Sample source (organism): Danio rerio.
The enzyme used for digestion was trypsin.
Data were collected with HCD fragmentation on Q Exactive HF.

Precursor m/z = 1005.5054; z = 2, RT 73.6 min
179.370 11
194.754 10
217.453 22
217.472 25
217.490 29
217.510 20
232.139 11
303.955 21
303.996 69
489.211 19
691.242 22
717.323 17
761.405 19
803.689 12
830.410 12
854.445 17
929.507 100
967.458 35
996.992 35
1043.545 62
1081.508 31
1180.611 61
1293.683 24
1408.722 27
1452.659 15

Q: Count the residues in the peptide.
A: 18 residues.

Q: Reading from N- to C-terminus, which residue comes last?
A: Arginine, R.

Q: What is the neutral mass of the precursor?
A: The m/z less the proton mass (1.00728), all multiplied by 2, is 2008.996 Da.

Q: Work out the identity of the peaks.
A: 232.139 is y2 +GR, 761.405 is y7, 929.507 is y9 +PA, 1043.545 is y10 +N, 1180.611 is y11 +H, 1293.683 is y12 +I, 1408.722 is y13 +D, 854.445 is y15++ +WL, 489.211 is b4, 717.323 is b6 +LD, 830.410 is b7 +I, 967.458 is b8 +H, 1081.508 is b9 +N, 996.992 is parent-NH3++

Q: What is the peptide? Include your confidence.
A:
#1 SSQWLDIHNPATSEVIGR, 99%